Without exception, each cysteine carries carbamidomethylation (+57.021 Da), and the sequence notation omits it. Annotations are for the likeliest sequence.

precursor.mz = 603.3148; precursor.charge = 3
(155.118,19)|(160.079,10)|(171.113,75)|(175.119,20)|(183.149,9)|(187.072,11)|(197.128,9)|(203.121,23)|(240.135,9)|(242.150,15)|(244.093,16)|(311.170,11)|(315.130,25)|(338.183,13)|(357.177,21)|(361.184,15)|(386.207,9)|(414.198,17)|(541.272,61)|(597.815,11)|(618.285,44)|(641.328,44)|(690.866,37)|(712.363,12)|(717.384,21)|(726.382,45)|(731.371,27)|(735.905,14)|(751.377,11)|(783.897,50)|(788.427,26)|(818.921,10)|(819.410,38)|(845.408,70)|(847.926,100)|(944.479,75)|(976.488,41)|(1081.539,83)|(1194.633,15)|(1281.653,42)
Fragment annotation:
* 171.11 = b2
* 175.12 = y1
* 187.07 = AD internal
* 242.15 = b3
* 244.09 = GAD internal
* 315.13 = GADA internal
* 338.18 = SIH internal
* 357.18 = b4
* 361.18 = y3
* 541.27 = y10++
* 597.82 = y11++
* 618.29 = y6
* 641.33 = y12++
* 690.87 = y13++
* 717.38 = y14-H2O++
* 726.38 = y14++
* 731.37 = y7
* 783.90 = y15++
* 819.41 = y16++
* 845.41 = y8
* 847.93 = y17++
* 944.48 = y9
* 1081.54 = y10
* 1194.63 = y11
* 1281.65 = y12
Candidate: LGADAVSIHVNIGAEGER
Estimated confidence: 0.99
Modifications: none | Matched intensity: 81% | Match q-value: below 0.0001 | Protein's organism: Aquifex aeolicus

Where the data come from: Species of origin: Aquifex aeolicus. Conditions of this sample: strain: VF5; material: cells; medium: SME mineral medium with H2/CO2 and thiosulfate; time: late exponential phase; extract: soluble fraction. Proteolytic enzyme: trypsin. Recorded with HCD fragmentation (instrument: Q Exactive).